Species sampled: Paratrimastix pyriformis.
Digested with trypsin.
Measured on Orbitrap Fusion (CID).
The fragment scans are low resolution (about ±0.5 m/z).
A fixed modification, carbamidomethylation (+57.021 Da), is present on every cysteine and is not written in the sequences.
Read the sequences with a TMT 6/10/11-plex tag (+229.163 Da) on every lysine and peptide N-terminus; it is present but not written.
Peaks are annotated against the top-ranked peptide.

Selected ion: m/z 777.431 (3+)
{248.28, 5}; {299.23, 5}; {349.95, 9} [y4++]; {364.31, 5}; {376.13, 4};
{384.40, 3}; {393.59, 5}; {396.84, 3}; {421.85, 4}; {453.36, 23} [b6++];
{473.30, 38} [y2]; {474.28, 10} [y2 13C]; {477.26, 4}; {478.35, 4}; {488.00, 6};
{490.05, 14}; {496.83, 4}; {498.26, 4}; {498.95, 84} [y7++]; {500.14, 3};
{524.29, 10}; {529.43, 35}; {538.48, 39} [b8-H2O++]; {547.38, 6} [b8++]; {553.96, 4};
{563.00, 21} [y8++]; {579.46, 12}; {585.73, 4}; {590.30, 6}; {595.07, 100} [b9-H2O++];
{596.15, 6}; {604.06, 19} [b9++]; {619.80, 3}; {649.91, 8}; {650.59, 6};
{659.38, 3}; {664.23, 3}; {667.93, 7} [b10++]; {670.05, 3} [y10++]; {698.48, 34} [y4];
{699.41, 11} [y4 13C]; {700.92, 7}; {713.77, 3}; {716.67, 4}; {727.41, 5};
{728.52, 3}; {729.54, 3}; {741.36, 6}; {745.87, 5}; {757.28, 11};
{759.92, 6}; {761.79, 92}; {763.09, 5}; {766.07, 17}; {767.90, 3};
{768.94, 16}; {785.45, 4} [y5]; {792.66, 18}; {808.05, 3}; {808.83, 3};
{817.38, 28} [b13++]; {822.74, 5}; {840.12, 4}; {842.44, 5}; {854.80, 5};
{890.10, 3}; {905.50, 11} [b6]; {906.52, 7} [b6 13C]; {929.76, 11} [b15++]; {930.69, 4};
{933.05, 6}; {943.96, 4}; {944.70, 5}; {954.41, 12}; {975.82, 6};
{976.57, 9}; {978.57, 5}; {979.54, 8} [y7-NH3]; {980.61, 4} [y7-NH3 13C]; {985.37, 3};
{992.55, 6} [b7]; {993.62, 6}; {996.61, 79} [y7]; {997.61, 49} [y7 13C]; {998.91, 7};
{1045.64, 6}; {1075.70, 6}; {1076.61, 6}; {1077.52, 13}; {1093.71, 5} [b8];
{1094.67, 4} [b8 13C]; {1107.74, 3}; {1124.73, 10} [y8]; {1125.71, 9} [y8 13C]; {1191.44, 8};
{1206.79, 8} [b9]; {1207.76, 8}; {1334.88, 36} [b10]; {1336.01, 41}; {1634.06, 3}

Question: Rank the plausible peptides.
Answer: AYEAQLSTLQPNSPQPK
Reliability: firm, 99%

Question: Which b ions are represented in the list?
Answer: b6, b7, b8, b9, b10, b13 and b15.

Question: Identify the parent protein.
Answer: Multidrug resistance-associated protein (PAPYR_3321, A0ABQ8UMA8), residues 145 to 161.

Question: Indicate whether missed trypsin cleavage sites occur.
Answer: Missed cleavages: none.